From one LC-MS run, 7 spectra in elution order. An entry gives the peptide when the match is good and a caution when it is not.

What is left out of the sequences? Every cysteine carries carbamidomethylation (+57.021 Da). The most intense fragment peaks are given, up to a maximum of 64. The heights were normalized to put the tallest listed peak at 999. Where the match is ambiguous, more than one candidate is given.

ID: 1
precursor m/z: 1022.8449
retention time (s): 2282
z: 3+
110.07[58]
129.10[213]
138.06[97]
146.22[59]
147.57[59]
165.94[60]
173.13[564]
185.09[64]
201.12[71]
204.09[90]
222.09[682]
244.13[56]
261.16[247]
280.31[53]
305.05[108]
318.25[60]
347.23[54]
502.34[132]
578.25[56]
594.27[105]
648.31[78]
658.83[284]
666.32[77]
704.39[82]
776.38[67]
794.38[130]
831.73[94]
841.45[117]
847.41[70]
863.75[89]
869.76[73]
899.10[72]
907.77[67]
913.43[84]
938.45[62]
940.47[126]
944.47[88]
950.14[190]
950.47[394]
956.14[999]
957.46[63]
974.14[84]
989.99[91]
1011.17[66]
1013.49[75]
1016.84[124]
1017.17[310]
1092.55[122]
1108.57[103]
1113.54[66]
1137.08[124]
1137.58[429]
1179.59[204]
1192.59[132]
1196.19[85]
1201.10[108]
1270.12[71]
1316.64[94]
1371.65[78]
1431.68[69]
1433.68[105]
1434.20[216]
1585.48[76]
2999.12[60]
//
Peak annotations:
- 110.07: H immonium
- 129.10: y1-H2O
- 173.13: a2
- 201.12: b2
- 244.13: y2-NH3
- 261.16: y2
- 502.34: y4
- 594.27: PSGSHQ internal
- 648.31: b7-H2O
- 658.83: y12²⁺
- 666.32: b7
- 704.39: y6
- 794.38: b8
- 841.45: y7
- 944.47: b18²⁺
- 956.14: y27³⁺
- 1016.84: precursor-H2O³⁺
- 1017.17: precursor-NH3³⁺
- 1092.55: y10
- 1108.57: y20²⁺
- 1113.54: b22²⁺
- 1137.08: y21²⁺
- 1179.59: y11
- 1192.59: y22-NH3²⁺
- 1201.10: y22²⁺
- 1316.64: y12
- 1431.68: y13
ID: SLPSGSHQGPVIYAQLDHSGGHHSDKINK (confidence 0.90)
Calculated mass: 3065.5067 Da
Mass error: +2.0 ppm
Matched intensity: 52%
Taxon: Homo sapiens
Observed mass: 3065.513 Da
Order taken from the database: S1-L2, P3-H7, P10-L16, G20-H22, S24-D25, K26-I27, N28-K29

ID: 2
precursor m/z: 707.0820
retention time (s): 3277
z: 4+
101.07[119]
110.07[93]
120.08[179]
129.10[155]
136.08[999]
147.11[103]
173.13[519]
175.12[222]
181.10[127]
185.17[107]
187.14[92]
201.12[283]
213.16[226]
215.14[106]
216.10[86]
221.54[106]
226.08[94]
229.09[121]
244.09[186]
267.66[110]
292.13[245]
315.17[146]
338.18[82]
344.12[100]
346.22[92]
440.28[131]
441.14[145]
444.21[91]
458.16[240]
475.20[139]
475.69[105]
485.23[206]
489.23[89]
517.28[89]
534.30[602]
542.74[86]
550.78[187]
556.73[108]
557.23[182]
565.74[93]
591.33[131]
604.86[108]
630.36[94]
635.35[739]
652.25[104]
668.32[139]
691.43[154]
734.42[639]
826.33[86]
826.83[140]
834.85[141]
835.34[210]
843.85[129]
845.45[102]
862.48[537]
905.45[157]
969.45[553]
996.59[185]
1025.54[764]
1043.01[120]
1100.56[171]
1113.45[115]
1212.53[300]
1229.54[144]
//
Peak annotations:
- 101.07: a1
- 110.07: H immonium
- 136.08: Y immonium
- 173.13: VT-CO internal
- 175.12: y1
- 201.12: VT internal
- 229.09: NN internal
- 267.66: y4²⁺
- 292.13: YQ internal
- 338.18: y2
- 344.12: NND internal
- 458.16: NNND internal
- 475.20: b9-H2O²⁺
- 475.69: b9-NH3²⁺
- 517.28: y4-NH3
- 534.30: y4
- 556.73: b10-H2O²⁺
- 557.23: b10-H2O²⁺ iso1
- 565.74: b10²⁺
- 635.35: y5
- 652.25: b6-NH3
- 734.42: y6
- 834.85: b15-H2O²⁺
- 835.34: b15-NH3²⁺
- 843.85: b15²⁺
- 845.45: y7-NH3
- 862.48: y7
- 1025.54: y8
- 1113.45: b10-NH3
- 1229.54: b11
ID: QATAHCPNSYVNNNDIYQVTPVYR picked at isotope +1 (confidence 0.80)
Observed mass: 2824.299 Da (M+1 peak)

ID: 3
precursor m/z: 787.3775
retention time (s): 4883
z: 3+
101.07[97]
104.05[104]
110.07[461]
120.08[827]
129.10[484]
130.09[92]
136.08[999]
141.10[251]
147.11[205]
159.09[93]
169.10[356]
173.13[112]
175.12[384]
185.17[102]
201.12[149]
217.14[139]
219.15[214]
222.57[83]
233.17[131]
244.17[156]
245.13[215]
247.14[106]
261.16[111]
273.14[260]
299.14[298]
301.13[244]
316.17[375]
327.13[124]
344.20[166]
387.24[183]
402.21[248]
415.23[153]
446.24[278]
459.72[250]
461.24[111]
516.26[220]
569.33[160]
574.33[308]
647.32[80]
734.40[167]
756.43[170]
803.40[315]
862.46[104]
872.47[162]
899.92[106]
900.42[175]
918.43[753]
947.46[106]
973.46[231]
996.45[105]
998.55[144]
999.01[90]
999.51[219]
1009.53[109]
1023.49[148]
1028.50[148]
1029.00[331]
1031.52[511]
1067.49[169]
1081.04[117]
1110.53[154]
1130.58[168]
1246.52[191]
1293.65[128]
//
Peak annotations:
- 104.05: M immonium
- 120.08: F immonium
- 136.08: Y immonium
- 141.10: a2
- 169.10: b2
- 175.12: y1
- 217.14: PF-CO internal
- 219.15: FV-CO internal
- 245.13: PF internal
- 247.14: FV internal
- 316.17: b3
- 344.20: PFV internal
- 387.24: a4
- 402.21: y8²⁺
- 415.23: b4
- 446.24: y4
- 459.72: y9²⁺
- 516.26: y10²⁺
- 574.33: y5
- 647.32: y12²⁺
- 803.40: y8
- 899.92: y17²⁺
- 900.42: y9-H2O
- 918.43: y9
- 973.46: y18²⁺
- 996.45: b9
- 1031.52: y10
- 1067.49: b10
- 1130.58: y11
- 1293.65: y12
ID: APFVFTSDMAYVIN(deam)GGDKPSSR (confidence 0.99)
Calculated mass: 2359.1154 Da
Mass error: -2.0 ppm
Matched intensity: 59%
Taxon: Homo sapiens
Observed mass: 2359.111 Da
Order taken from the database: A1-P2, T6-M9, G15-D17, P19-S21

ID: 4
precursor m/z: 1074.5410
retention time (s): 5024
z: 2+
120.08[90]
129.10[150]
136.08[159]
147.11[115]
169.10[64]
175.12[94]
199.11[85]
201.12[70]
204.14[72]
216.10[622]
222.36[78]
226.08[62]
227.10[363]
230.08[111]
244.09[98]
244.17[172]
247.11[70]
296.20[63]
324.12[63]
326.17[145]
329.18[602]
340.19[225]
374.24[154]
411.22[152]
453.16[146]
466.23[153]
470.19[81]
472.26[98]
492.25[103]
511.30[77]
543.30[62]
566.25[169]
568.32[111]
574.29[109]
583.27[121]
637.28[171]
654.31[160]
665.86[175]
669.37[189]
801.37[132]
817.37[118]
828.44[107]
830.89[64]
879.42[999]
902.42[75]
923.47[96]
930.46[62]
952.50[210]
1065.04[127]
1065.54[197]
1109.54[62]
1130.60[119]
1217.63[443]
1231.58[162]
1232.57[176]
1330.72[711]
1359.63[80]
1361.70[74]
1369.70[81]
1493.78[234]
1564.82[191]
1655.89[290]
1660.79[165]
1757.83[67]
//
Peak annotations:
- 120.08: F immonium
- 129.10: y1-H2O
- 136.08: Y immonium
- 147.11: y1
- 199.11: PE-CO internal
- 201.12: IS internal
- 204.14: y2
- 216.10: a2
- 226.08: b2-H2O
- 227.10: PE internal
- 244.09: b2
- 324.12: b3-NH3
- 340.19: PEL internal
- 374.24: y4
- 411.22: PELA internal
- 453.16: b4-NH3
- 470.19: b4
- 511.30: y5
- 566.25: b5-NH3
- 568.32: y6
- 574.29: PELAY internal
- 583.27: b5
- 637.28: b6-NH3
- 654.31: b6
- 665.86: y13²⁺
- 669.37: y7
- 817.37: b7
- 930.46: b8
- 952.50: y18²⁺
- 1065.04: precursor-H2O²⁺
- 1065.54: precursor-NH3²⁺
- 1130.60: y11
- 1217.63: y12
- 1330.72: y13
- 1493.78: y14
- 1564.82: y15
ID: QDPELAYISSNFITGHGIGK picked at isotope +1 (confidence 0.90)
Calculated mass: 2146.0695 Da
Matched intensity: 59%
Taxon: Homo sapiens
Observed mass: 2147.067 Da (M+1 peak)
Order taken from the database: Q1-D2, P3-E4, S10-I13, G17-I18

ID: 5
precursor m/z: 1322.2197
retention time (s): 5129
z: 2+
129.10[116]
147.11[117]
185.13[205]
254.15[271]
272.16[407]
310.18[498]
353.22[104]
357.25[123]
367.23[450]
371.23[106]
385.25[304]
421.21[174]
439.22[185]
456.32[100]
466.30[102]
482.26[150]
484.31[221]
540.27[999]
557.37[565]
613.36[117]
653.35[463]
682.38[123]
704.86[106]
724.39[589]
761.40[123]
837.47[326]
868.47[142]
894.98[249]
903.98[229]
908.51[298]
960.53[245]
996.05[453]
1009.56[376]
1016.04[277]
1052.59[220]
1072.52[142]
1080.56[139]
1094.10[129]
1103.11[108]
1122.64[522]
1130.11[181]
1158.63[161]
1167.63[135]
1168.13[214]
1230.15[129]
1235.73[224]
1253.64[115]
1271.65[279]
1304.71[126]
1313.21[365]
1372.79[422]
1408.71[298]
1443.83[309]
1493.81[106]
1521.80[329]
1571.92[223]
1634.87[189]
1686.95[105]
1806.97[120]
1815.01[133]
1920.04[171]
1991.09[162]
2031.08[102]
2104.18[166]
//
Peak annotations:
- 129.10: y1-H2O
- 147.11: y1
- 185.13: b2
- 254.15: b3-H2O
- 272.16: b3
- 310.18: y2
- 357.25: a4
- 367.23: b4-H2O
- 385.25: b4
- 421.21: y3-H2O
- 439.22: y3
- 456.32: a5
- 466.30: b5-H2O
- 484.31: b5
- 540.27: y4
- 613.36: b6
- 653.35: y5
- 682.38: b7-H2O
- 704.86: b13²⁺
- 724.39: y6
- 761.40: b14²⁺
- 837.47: y7
- 868.47: b16²⁺
- 894.98: b17-H2O²⁺
- 903.98: b17²⁺
- 908.51: y8
- 960.53: b18²⁺
- 996.05: b19²⁺
- 1009.56: y9
- 1016.04: y18²⁺
- 1052.59: b20²⁺
- 1072.52: b10
- 1080.56: y19²⁺
- 1094.10: b21-H2O²⁺
- 1103.11: b21²⁺
- 1122.64: y10
- 1130.11: y20²⁺
- 1158.63: b22-H2O²⁺
- 1167.63: b22²⁺
- 1168.13: b22²⁺ iso1
- 1230.15: y22²⁺
- 1235.73: y11
- 1253.64: b12-H2O
- 1271.65: b12
- 1313.21: precursor-H2O²⁺
- 1372.79: y12
- 1408.71: b13
- 1443.83: y13
- 1521.80: b14
- 1571.92: y14
- 1634.87: b15
- 1686.95: y15
- 1806.97: b17
- 1815.01: y16
- 1920.04: b18
- 1991.09: b19
- 2031.08: y18
- 2104.18: b20
ID: ALSIVESEQDKAHILTALAITEYK (confidence 0.99)
Calculated mass: 2642.4167 Da
Mass error: +3.1 ppm
Matched intensity: 92%
Taxon: Homo sapiens
Observed mass: 2642.425 Da
Order taken from the database: A1-L2, S7-E8

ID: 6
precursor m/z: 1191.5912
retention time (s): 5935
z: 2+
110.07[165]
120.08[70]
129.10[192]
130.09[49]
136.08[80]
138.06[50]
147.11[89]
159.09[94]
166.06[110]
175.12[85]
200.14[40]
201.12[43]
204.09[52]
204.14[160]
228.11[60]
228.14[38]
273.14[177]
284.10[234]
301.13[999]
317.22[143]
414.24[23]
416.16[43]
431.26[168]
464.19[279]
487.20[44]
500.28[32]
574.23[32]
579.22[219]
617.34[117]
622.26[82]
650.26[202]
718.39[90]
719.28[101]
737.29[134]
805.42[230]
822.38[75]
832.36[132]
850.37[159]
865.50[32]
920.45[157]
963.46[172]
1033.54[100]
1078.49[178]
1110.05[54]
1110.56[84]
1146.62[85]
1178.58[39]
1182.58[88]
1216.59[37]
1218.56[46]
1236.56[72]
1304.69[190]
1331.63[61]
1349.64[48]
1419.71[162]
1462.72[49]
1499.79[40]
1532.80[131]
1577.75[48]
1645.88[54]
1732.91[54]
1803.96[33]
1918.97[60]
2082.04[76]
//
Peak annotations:
- 110.07: H immonium
- 129.10: y1-H2O
- 130.09: y1-NH3
- 136.08: Y immonium
- 147.11: y1
- 159.09: W immonium
- 200.14: NL-CO internal
- 201.12: SL internal
- 204.14: y2
- 228.14: NL internal
- 273.14: a2
- 301.13: b2
- 317.22: y3
- 414.24: y4-NH3
- 416.16: HYN(deam) internal
- 431.26: y4
- 464.19: b3
- 487.20: HYN(deam)A internal
- 579.22: b4
- 617.34: y5
- 622.26: a5
- 650.26: b5
- 718.39: y6
- 719.28: b6-H2O
- 737.29: b6
- 805.42: y7
- 822.38: a7
- 832.36: b7-H2O
- 850.37: b7
- 920.45: y8
- 963.46: b8
- 1033.54: y9
- 1078.49: b9
- 1110.05: y20²⁺
- 1110.56: y20²⁺ iso1
- 1146.62: y10
- 1182.58: precursor-H2O²⁺
- 1236.56: b11
- 1304.69: y12
- 1331.63: b12-H2O
- 1349.64: b12
- 1419.71: y13
- 1462.72: b13
- 1532.80: y14
- 1577.75: b14
- 1645.88: y15
- 1732.91: y16
- 1803.96: y17
- 1918.97: y18
- 2082.04: y19
ID: YHYN(deam)ASLLDGTLLDSTWNLGK (confidence 0.90)
Calculated mass: 2381.1539 Da
Mass error: +5.8 ppm
Matched intensity: 87%
Taxon: Homo sapiens
Observed mass: 2381.168 Da
Order taken from the database: G10-T11

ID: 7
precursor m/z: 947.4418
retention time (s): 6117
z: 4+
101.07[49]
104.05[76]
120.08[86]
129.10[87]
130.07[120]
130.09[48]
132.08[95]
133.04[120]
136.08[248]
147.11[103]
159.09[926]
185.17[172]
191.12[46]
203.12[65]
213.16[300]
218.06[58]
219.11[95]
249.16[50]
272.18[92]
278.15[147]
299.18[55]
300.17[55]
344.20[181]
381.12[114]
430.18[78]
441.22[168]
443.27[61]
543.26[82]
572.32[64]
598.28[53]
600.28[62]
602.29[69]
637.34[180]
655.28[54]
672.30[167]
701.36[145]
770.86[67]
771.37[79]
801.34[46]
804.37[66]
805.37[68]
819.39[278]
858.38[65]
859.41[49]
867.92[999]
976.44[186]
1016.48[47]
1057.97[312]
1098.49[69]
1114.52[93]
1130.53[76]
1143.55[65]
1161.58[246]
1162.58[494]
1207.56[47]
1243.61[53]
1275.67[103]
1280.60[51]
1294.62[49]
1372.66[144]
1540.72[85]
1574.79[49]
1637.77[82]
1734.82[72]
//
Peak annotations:
- 104.05: M immonium
- 120.08: F immonium
- 129.10: y1-H2O
- 130.09: y1-NH3
- 133.04: C(cam) immonium
- 136.08: Y immonium
- 147.11: y1
- 159.09: W immonium
- 185.17: a2
- 213.16: b2
- 218.06: GC internal
- 272.18: WL-CO internal
- 278.15: y2
- 300.17: WL internal
- 344.20: b3
- 381.12: YGC internal
- 430.18: PSMN internal
- 441.22: y3
- 443.27: b4
- 543.26: NLEW internal
- 572.32: b5
- 637.34: y5
- 672.30: PSMNLE internal
- 701.36: b6
- 770.86: y12²⁺
- 771.37: y12²⁺ iso1
- 805.37: y19³⁺
- 819.39: y13²⁺
- 859.41: y14-NH3²⁺
- 867.92: y14²⁺
- 976.44: y16²⁺
- 1016.48: b9
- 1057.97: y17²⁺
- 1114.52: y18²⁺
- 1130.53: b10
- 1143.55: y9
- 1207.56: y19²⁺
- 1243.61: b11
- 1280.60: y10
- 1372.66: b12
- 1540.72: y12
- 1637.77: y13
- 1734.82: y14
ID: VLMVEEPSMNLEWLYGCPPPYHTFEEPVYMK picked at isotope +1 (confidence 0.90)
Calculated mass: 3784.7326 Da
Matched intensity: 77%
Taxon: Homo sapiens
Observed mass: 3785.738 Da (M+1 peak)
Order taken from the database: V1-L2, P7-M9, G16-C17, P20-Y21, T23-E26, P27-V28

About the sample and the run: The sample derives from Homo sapiens. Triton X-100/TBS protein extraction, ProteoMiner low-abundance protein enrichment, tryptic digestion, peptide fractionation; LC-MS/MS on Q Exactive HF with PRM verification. Conditions of this sample: material: bladder tissue; method: LC-MS/MS, Q Exactive HF. The proteins underwent trypsin digestion. Fragmentation by HCD.